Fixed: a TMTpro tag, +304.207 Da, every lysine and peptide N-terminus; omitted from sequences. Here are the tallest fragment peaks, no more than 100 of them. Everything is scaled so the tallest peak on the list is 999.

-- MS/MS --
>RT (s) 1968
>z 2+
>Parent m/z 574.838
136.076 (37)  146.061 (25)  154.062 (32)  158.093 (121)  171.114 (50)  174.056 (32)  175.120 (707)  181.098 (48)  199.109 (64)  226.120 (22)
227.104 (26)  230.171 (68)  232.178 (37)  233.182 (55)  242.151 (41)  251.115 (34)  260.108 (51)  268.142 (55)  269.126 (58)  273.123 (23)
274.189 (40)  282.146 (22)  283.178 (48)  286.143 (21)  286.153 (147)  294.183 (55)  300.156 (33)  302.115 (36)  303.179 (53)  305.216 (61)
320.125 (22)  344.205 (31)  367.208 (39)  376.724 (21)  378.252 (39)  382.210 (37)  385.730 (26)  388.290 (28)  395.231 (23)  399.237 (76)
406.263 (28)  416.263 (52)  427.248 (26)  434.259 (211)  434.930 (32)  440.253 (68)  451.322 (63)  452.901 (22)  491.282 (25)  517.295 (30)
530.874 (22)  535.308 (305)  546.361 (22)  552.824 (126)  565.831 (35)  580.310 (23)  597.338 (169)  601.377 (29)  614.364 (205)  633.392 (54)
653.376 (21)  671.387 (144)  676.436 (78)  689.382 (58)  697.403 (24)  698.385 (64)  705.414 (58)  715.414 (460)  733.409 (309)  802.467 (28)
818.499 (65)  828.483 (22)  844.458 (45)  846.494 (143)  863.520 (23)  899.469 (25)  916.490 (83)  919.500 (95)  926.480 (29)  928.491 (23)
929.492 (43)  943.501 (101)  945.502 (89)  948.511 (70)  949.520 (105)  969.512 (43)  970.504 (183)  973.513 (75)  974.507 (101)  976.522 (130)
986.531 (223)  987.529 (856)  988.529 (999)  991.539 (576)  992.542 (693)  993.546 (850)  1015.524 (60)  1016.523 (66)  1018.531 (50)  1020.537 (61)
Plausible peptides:
  ETPTLQR, 95%
Molecular formula: C43[13C]7H86N12[15N]2O16; Calculated monoisotopic mass: 1147.6522 Da; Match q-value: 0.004; Taxon: Mus musculus; Precursor neutral mass: 1147.661 Da; Order not shown by the fragments: P3-T4
Peak labels: 158.093 (y1-NH3+) | 175.120 (y1+) | 282.146 (internal-TPT-H2O) | 286.153 (y2-NH3+) | 300.156 (internal-TPT) | 303.179 (y2+) | 305.216 (intact tag) | 399.237 (y3-NH3+) | 406.263 (a1+) | 416.263 (y3+) | 434.259 (b1+) | 440.253 (internal-PTLQ) | 517.295 (b2-H2O+) | 535.308 (b2+) | 565.831 (prec-H2O++) | 597.338 (y5-NH3+) | 614.364 (y5+) | 697.403 (y6-H2O+) | 698.385 (y6-NH3+) | 705.414 (a4+) | 715.414 (y6+) | 733.409 (b4+) | 818.499 (a5+) | 828.483 (b5-H2O+) | 846.494 (b5+)

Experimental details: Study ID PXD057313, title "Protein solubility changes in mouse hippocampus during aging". Sample organism: Mus musculus. Sample details: run type: fraction series; material: hippocampus; fraction: 27. Proteins were digested with trypsin. Instrument: Orbitrap Exploris 480 (fragmentation by HCD).